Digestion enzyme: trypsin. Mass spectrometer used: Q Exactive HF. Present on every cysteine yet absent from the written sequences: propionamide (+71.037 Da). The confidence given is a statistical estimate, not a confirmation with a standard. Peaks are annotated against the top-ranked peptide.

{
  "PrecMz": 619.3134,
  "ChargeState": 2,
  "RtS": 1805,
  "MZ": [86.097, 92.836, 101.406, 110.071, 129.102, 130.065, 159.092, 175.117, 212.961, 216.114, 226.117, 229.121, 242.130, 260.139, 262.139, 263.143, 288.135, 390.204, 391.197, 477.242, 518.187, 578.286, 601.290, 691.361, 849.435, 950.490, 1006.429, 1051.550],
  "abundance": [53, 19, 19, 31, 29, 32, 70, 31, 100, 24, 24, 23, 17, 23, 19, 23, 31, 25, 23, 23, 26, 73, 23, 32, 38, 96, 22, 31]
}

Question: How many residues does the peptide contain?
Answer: 11 residues long.

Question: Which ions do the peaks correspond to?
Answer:
L/I immonium: 86.10
W immonium: 159.09
y1: 175.12
a2: 260.14
b2: 288.14
y3: 390.20
y4: 477.24
y5: 578.29
y6: 691.36
y8: 849.44
y9: 950.49
y10: 1051.55

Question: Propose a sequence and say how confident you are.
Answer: WTTGTITSSQR
Probability correct: 99%

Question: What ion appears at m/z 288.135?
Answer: Peak at m/z 288.135, assigned b2: the first 2 residues (WT), charge 1+.

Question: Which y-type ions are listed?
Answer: y1, y3, y4, y5, y6, y8, y9 and y10.

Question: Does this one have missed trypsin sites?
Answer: Missed sites: 0.

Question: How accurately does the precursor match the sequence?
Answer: We calculate m/z 619.3122, so the error is +1.9 ppm.